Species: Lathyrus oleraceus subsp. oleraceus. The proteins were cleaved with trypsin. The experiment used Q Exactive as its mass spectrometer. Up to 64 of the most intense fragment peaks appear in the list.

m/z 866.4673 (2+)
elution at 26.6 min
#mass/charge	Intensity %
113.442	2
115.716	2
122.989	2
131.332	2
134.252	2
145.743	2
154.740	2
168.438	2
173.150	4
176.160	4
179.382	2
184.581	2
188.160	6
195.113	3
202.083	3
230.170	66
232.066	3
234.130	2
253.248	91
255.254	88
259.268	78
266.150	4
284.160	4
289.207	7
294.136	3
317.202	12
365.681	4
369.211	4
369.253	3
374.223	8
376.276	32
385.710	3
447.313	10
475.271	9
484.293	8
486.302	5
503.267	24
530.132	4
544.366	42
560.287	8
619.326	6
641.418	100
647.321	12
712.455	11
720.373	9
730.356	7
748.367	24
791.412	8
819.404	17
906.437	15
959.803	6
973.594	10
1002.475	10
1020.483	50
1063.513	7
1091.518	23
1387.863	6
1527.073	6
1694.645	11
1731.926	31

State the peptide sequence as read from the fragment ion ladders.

The precursor ion at m/z 866.4673 carries charge 2+, so its neutral mass is 1730.920 Da.

y-ion series, C-terminus onward, starting at 19.018 (water plus a proton):
y1 376.276: +357.258 = K(+229.16)
y2 447.313: +71.037 = A
y3 544.366: +97.053 = P
y4 641.418: +97.052 = P
y5 712.455: +71.037 = A
Delta mass, final y ion to intact peptide (MH+): 1019.47 = a gap of unknown composition

Here is the b series, read from the N-terminus and starting from a proton (1.007):
b1 317.202: +316.195 = S with the terminal +229.16
b2 374.223: +57.021 = G
b3 503.267: +129.044 = E
b4 560.287: +57.020 = G
b5 647.321: +87.034 = S
b6 748.367: +101.046 = T
b7 819.404: +71.037 = A
b8 906.437: +87.033 = S
b9 1020.483: +114.046 = N
b10 1091.518: +71.035 = A

The sequence assigned to this spectrum is (tmt)-SGEGSTASNAPPAK(tmt), and its computed mass is 1730.920 Da.

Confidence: near certain, 99%
Fragment annotation:
ion	m/z
y1	376.276
y2	447.313
y3	544.366
y4	641.418
y5	712.455
b1	317.202
b2	374.223
b3	503.267
b4	560.287
b5	647.321
b6	748.367
b7	819.404
b8	906.437
b9	1020.483
b10	1091.518
b6-18	730.356
b9-18	1002.475
a1	289.207
a3	475.271
a5	619.326
a6	720.373
a7	791.412
precursor	1731.926
internal PP	195.113
internal SN	202.083
internal APP	266.150
tag ion	230.170